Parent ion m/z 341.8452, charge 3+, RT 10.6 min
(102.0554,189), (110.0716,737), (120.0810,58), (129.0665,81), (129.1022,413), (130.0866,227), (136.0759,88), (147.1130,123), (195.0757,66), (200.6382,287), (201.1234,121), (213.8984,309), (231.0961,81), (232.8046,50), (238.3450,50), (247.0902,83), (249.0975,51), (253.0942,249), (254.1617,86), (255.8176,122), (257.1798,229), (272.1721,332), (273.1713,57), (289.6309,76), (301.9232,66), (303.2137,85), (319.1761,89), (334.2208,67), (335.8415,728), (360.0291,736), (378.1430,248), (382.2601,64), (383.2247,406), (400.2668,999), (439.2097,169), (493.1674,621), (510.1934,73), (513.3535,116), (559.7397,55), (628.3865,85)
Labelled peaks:
  102.0554 a1
  110.0716 imm(H)
  129.1022 y1-H2O
  130.0866 y1-NH3
  147.1130 y1
  200.6382 y3 2+
  231.0961 a2
  247.0902 b4-H2O 2+
  253.0942 int. HD
  254.1617 int. PR
  255.8176 y6 3+
  257.1798 y4 2+
  303.2137 y2
  335.8415 p-H2O 3+
  378.1430 b3-H2O
  382.2601 y3-H2O
  383.2247 y6 2+
  400.2668 y3
  439.2097 b7 2+
  493.1674 b4-H2O
  513.3535 y4
  628.3865 y5
Peptide: EEHDIPRK 99%
Formula: C43H70N14O15
Theoretical neutral mass: 1022.5145 Da
Precursor error: -0.7 ppm
Bond coverage: 6 of 7
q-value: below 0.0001
From protein: Inorganic pyrophosphatase 2, mitochondrial (Ppa2, Q91VM9)
Protein positions: 69-76
Species: Mus musculus
Order not shown by the fragments: none

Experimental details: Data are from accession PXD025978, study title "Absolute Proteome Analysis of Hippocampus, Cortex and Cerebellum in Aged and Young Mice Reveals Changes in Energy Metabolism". In terms of species, the sample is from Mus musculus. Conditions of this sample: strain: C57BL/10J; extract: SDS lysate, MED FASP LysC and trypsin digest. Protein cleavage by trypsin. Mass spectrometer: Q Exactive HF. Fragmentation method: HCD.